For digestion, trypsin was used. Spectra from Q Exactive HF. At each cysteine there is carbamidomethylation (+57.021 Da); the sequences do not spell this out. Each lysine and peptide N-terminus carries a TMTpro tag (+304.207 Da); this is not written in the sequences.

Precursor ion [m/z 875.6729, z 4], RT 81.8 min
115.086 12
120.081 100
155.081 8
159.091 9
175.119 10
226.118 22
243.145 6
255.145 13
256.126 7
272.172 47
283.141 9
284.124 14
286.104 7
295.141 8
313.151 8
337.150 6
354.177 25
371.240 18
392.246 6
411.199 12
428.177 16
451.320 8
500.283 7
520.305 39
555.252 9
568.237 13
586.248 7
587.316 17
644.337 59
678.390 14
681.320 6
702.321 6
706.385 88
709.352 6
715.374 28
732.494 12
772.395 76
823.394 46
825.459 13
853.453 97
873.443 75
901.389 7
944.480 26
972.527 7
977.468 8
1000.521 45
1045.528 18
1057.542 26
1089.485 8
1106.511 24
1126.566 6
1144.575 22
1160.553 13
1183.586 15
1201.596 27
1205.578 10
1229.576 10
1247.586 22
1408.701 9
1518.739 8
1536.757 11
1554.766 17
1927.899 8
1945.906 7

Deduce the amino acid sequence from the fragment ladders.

Precursor m/z 875.6729, charge 4+, neutral mass 3498.662 Da.

y ions in order from the C-terminus, measured from water plus a proton (19.018):
y1 175.119: +156.101 = R
y2 272.172: +97.053 = P
y3 371.240: +99.068 = V
y4 500.283: +129.043 = E
y5 587.316: +87.033 = S
y6 644.337: +57.021 = G
y7 715.374: +71.037 = A
y8 772.395: +57.021 = G
y9 873.443: +101.048 = T
y10 944.480: +71.037 = A
y11 1045.528: +101.048 = T
y12 1160.553: +115.025 = D
y13 1247.586: +87.033 = S
y? 1518.739: +271.153 = residues not identified by this step
y? 1945.906: +427.167 = residues not identified by this step
What is left from the last y ion to MH+: 1553.76 = residues not identified by this step

b series, read from the N-terminus, starting from a proton (1.007):
b1 392.246: +391.239 = S with the terminal +304.21
b? 520.305: +128.059 = a gap, perhaps Q, or A + G
b? 706.385: +186.080 = W
b? 853.453: +147.068 = F
b? 1000.521: +147.068 = F
b? 1057.542: +57.021 = G
b? 1144.575: +87.033 = S
b? 1201.596: +57.021 = G
b? 1554.766: +353.170 = residues not identified by this step

So far the sequence reads S[gap 128.059]WFFGSG[gap 353.170][gap 427.167][gap 271.153]SDTATGAGSEVPR, with masses in place of the unread parts.

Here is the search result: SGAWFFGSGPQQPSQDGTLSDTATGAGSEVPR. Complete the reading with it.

Gap 128.059 -> GA (128.059)
Gap 353.170 -> PQQ (353.170)
Gap 427.167 -> PSQD (427.170)
Gap 271.153 -> GTL (271.153)
Total: 3498.661 Da calculated, 3498.662 Da from the precursor.

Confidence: 99%
Fragment ions:
immonium F 120.08
b5 853.45
b4 706.39
y8 772.40
y9 873.44
y6 644.34
y2 272.17
b6 1000.52
b3 520.31
y7 715.37
b9 1201.60
y10 944.48
b7 1057.54
internal-PQQ 354.18
internal-PQ 226.12
y13 1247.59
b8 1144.58
y11 1045.53
y3 371.24
b12 1554.77
y5 587.32
internal-PSQD 428.18
b9-H2O 1183.59
a4 678.39
a5 825.46
y2-NH3 255.15
y12 1160.55
internal-GPQQ 411.20
b12-H2O 1536.76
y1 175.12
y13-H2O 1229.58
immonium W 159.09
internal-GPQ 283.14
b11-H2O 1408.70
y20-H2O 1927.90
internal-QPS 313.15
internal-GP 155.08
y16 1518.74
internal-QPS-H2O 295.14
y4 500.28
a6 972.53
y20 1945.91
internal-PSQDGT 586.25
b1 392.25
b8-H2O 1126.57